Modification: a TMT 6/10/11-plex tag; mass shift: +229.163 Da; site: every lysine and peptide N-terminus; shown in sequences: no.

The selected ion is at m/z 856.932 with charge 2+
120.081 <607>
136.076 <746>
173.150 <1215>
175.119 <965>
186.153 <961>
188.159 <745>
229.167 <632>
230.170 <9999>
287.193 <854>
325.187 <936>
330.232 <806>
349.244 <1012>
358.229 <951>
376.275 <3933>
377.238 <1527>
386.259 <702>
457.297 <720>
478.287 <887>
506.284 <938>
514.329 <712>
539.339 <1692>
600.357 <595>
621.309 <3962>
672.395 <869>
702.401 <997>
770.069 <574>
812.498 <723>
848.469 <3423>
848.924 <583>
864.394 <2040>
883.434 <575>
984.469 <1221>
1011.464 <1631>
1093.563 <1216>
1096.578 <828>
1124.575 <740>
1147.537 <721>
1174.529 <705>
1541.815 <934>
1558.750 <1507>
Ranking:
1. FEDENFYYK 0.99
Mods: only the fixed ones
Calculated mass: 1711.8499 Da
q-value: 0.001
Precursor neutral mass: 1711.849 Da
Marked peaks:
y_1: 376.275
y_2: 539.339
y_3: 702.401
b_1: 377.238
b_2: 506.284
b_3: 621.309
b_5: 864.394
b_6: 1011.464
b_7: 1174.529
a_1: 349.244
a_2: 478.287
immonium F: 120.081
immonium Y: 136.076
tag ion: 230.170

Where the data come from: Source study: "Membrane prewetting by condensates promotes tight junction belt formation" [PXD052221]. Sample from Canis lupus familiaris. The digestion used trypsin. Source instrument: Orbitrap Fusion Lumos.